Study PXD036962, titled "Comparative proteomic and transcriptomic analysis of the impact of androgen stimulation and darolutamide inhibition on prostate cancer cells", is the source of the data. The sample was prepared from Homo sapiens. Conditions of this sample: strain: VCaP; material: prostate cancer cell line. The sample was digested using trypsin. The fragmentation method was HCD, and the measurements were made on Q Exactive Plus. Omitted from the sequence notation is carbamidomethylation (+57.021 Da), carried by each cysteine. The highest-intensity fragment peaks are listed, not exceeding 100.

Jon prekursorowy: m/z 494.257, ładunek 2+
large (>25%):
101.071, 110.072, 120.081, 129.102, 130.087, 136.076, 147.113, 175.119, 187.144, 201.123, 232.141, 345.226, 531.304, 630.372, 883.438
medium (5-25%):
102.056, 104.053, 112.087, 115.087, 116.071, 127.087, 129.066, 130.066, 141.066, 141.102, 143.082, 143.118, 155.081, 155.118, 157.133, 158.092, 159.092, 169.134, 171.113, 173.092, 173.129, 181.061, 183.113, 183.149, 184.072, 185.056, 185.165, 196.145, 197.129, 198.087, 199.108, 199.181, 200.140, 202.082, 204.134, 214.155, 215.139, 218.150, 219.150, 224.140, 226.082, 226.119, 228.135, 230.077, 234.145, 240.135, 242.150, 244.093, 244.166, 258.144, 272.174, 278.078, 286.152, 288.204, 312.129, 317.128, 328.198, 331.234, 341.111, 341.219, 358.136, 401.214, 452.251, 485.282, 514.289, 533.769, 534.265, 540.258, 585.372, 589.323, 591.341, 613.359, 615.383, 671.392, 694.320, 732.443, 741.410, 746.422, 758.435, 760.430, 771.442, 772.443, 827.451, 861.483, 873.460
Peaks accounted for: 175.119 y1, 232.141 y2, 345.226 y3, 531.304 y4, 630.372 y5, 758.435 y6, 230.077 b2, 358.136 b3, 158.092 y1-NH3, 328.198 y3-NH3, 741.410 y6-NH3, 827.451 y7-H2O, 341.111 b3-NH3, 202.082 a2, 101.071 immonium Q, 112.087 immonium R-NH3, 159.092 immonium W
Matches: {"(fo)-NSQVWLGR": "tentative, 50%", "NS(fo)QVWLGR": "tentative, 40%"}
The doubt is over which residue is modified.
From protein: Kallikrein-2 (KLK2, P20151); Position in protein: 70-77; Species: Homo sapiens; Neutral mass: 986.499 Da